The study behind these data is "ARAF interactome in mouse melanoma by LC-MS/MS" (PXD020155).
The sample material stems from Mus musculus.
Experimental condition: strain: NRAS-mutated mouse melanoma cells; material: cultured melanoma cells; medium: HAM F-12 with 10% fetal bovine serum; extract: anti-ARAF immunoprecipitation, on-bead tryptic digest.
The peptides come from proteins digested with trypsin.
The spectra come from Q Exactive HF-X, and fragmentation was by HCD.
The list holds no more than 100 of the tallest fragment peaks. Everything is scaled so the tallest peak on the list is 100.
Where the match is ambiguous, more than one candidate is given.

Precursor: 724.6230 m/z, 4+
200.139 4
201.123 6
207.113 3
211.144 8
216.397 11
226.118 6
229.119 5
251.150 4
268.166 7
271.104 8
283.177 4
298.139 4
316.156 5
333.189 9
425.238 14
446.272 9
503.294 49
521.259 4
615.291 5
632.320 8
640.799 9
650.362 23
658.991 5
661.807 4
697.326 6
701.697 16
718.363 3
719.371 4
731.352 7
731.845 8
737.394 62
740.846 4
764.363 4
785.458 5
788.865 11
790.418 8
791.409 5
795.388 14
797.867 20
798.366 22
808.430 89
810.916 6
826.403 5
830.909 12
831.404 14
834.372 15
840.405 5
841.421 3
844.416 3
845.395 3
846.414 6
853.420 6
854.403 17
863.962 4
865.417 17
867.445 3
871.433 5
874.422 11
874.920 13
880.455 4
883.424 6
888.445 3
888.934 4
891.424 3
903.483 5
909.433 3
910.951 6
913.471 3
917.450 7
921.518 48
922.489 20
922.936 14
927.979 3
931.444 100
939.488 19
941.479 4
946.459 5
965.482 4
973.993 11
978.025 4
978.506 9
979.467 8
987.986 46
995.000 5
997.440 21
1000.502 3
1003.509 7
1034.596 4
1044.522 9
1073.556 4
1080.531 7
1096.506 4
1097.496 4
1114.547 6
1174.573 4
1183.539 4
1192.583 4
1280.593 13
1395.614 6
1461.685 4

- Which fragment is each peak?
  {"b18^2+": 931.444, "y8": 808.430, "y7": 737.394, "y5": 503.294, "y9": 921.518, "b19^2+": 987.986, "y6": 650.362, "b17-18^2+": 865.417, "b15^2+": 795.388, "b18-17^2+": 922.936, "b16^2+ isotope": 831.404, "y17-17^2+": 874.920, "b16^2+": 830.909, "b17^2+": 874.422, "b20^2+": 1044.522, "y3": 333.189, "y4": 446.272, "b19-17^2+": 979.467, "internal PL": 211.144, "y8-18": 790.418, "b3": 268.166, "b14^2+": 731.352, "b22-18^2+": 1114.547, "internal LS": 201.123, "y8-17": 791.409, "b19^3+": 658.991, "y10": 1034.596, "y24^3+": 844.416}

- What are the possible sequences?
  1. GPLPLSSQHRGDTDQASNILASFGLSAR (prob. 0.99)